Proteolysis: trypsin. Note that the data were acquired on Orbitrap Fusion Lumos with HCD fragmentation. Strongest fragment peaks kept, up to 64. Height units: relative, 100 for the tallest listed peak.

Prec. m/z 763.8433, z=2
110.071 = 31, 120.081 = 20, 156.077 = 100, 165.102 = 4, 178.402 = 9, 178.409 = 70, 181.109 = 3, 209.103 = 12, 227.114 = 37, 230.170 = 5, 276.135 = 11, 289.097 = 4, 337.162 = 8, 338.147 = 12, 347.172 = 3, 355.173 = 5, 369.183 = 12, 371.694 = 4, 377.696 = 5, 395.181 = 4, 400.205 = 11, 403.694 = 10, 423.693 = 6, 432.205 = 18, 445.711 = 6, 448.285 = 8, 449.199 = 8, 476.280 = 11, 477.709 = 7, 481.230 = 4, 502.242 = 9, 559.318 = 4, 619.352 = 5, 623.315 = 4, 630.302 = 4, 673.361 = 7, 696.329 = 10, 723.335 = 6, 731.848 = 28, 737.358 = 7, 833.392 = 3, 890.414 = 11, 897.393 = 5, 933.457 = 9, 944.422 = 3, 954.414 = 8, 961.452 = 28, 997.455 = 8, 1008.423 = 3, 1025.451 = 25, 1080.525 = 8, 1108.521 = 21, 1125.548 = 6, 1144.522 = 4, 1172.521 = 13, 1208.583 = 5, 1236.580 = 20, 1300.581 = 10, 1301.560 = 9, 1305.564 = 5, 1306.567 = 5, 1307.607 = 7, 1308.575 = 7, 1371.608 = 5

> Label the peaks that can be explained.
y1 +H: 156.077
y2 +A: 227.114
y3 +Q: 355.173
y4 +F: 502.242
y6 +GA: 630.302
b2 +[+304.2071]-GN: 476.280
b3 +M[+15.9949]: 623.315
b4 +N: 737.358
b5 +C[+57.0215]: 897.393
b6 +G: 954.414
b7 +A: 1025.451
b8 +F: 1172.521
b9 +Q: 1300.581
b10 +A: 1371.608
y2-H2O: 209.103
y3-H2O: 337.162
y3-NH3: 338.147
b3-CH4SO: 559.318
b4-CH4SO: 673.361
b5-CH4SO: 833.392
b6-CH4SO: 890.414
b7-CH4SO: 961.452
b7-NH3: 1008.423
b8-CH4SO: 1108.521
b9-CH4SO: 1236.580
a2: 448.285
a7: 997.455
a8: 1144.522
prec-CH4SO^2: 731.848
internal-FQ: 276.135
internal-C[+57.0215]GA: 289.097
internal-AFQ: 347.172
imm. H: 110.071
imm. F: 120.081

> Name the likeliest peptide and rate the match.
1) [+304.2071]-GNM[+15.9949]NC[+57.0215]GAFQAH - firm

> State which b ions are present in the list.
b2, b3, b4, b5, b6, b7, b8, b9 and b10.

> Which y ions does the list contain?
y1, y2, y3, y4 and y6.

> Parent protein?
E3 ubiquitin-protein ligase TRIM33 (TRIM33, Q9UPN9), residues 578 to 588.

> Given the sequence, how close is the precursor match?
Using the theoretical m/z of 763.8436, one obtains an error of -0.4 ppm.